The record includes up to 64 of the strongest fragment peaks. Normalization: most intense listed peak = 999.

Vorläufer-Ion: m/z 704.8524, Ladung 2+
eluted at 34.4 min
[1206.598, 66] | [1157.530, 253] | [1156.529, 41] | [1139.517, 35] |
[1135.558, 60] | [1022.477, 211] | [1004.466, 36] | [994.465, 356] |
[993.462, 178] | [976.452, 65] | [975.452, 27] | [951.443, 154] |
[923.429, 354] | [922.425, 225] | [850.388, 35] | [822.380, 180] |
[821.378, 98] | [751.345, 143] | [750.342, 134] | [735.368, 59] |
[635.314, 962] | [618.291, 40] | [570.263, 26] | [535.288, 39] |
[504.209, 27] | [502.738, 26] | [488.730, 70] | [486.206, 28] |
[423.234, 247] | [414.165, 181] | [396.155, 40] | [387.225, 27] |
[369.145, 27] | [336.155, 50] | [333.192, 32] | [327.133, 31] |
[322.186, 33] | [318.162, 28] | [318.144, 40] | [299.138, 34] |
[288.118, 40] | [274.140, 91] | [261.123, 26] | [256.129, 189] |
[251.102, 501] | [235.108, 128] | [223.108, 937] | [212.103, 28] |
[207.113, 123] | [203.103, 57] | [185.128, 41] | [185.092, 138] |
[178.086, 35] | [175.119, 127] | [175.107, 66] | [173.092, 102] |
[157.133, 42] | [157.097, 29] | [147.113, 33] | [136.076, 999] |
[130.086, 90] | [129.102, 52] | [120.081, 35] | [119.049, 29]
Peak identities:
- 147.11: y1
- 333.19: y2
- 535.29: y4
- 735.37: y6
- 850.39: y7
- 951.44: y8
- 1022.48: y9
- 1135.56: y10
- 1206.60: y11
- 203.10: b2
- 274.14: b3
- 387.23: b4
- 129.10: y1-H2O
- 130.09: y1-NH3
- 1004.47: y9-H2O
- 502.74: y9-H2O²⁺
- 185.09: b2-H2O
- 256.13: b3-H2O
- 175.11: a2
Candidate sequences:
#1 TTALATDAETTWK - near certain
Modifications: none
Molecular formula: C61H97N15O23
Calculated mass: 1407.6882 Da
Share of listed intensity explained: 17%
Species: Mycobacterium tuberculosis
Observed mass: 1407.690 Da
Stretches of unproven order: A8-E9

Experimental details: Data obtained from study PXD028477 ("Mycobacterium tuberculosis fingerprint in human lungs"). Species in the dataset: Homo sapiens and Mycobacterium tuberculosis H37Rv. EBC lyophilised; 35 µg protein in 5% SDS, TCEP/chloroacetamide, S-Trap trypsin digestion; nanoLC C18 50 cm, 60 min gradient, Q Exactive HF-X DDA top12 HCD; Mascot search against human and M. tuberculosis H37Rv. Experimental condition: material: exhaled breath condensate; extract: total protein, trypsin digest. Protease: trypsin. The experiment used Q Exactive HF-X as its mass spectrometer.